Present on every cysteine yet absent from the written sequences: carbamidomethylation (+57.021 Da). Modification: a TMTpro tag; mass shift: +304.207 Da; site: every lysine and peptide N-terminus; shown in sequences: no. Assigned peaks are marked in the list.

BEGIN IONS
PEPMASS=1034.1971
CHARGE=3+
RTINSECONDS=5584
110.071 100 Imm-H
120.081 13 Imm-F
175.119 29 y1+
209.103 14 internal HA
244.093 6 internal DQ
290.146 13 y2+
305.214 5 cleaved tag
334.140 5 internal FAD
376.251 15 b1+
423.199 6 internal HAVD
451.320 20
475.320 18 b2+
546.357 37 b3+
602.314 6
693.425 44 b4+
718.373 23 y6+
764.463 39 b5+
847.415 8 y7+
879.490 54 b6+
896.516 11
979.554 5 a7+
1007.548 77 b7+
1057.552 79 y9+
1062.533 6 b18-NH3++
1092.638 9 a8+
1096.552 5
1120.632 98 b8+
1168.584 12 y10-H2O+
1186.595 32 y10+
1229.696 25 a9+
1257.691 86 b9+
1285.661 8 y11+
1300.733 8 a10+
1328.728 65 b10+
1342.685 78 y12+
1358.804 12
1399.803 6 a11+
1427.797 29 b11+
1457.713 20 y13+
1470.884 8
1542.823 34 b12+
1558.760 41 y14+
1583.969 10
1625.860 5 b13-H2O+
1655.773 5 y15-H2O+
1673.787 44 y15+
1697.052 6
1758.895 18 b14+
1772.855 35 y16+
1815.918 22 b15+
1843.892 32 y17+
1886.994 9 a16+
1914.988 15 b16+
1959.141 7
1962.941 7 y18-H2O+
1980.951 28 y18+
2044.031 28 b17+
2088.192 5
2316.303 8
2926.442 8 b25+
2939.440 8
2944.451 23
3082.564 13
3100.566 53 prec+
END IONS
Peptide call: AVAFADQLHAVDTDGVEPLESVLEDR
ID confidence: confident, 99%
PTMs: only the fixed ones; Molecular formula: C129[13C]7H215N33[15N]2O47; Precursor error: +0.3 ppm; Intensity explained: 91%; Bonds covered: 21 of 25; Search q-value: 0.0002; Order not fixed by the main ion series: P18-L19, S21-E24

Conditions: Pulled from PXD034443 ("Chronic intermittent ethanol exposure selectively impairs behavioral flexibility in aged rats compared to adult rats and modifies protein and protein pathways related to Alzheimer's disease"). The sample material stems from Rattus norvegicus. Experimental condition: material: hippocampus; time: young adult (8 weeks old at start); tmt mix: ethanol gavage and water gavage rats; fraction: 14. For digestion, trypsin was used. The data come from Q Exactive HF.